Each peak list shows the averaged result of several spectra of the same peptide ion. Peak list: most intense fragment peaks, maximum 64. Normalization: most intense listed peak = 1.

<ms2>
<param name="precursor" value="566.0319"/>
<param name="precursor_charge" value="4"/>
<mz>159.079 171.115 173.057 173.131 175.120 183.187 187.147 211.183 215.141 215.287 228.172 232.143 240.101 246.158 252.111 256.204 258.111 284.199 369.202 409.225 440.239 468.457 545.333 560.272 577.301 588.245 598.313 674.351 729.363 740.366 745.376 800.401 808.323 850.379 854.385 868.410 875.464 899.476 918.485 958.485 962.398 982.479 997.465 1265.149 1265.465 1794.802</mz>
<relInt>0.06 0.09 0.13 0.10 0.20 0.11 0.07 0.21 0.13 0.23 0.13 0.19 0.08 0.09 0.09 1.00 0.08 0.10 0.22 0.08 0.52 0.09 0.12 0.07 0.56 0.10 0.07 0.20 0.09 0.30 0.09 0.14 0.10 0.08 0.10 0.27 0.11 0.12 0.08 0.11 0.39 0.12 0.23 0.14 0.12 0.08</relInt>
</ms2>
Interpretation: (cam)-LLTGIHNEDTIEQYHAHGR
Confidence: 95%
Not ruled out: none
Formula: C97H149N31O32
Intensity explained: 53%
Protein: Argininosuccinate synthase (argG, P0A6E4)
Protein's organism: Escherichia coli
Interpreted peaks: 175.12 is y1; 232.14 is y2; 369.20 is y3; 440.24 is y4; 577.30 is y5; 740.37 is y6; 997.47 is y8; 171.12 is b1; 284.20 is b2; 560.27 is y5-NH3; 918.49 is b8-NH3; 256.20 is a2; 159.08 is internal-TG; 187.15 is internal-LT-CO; 215.14 is internal-LT; 240.10 is internal-EQ-H2O; 252.11 is internal-HN; 258.11 is internal-EQ; 409.23 is internal-TGIH

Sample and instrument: Biological source: Escherichia coli. Ions fragmented via HCD.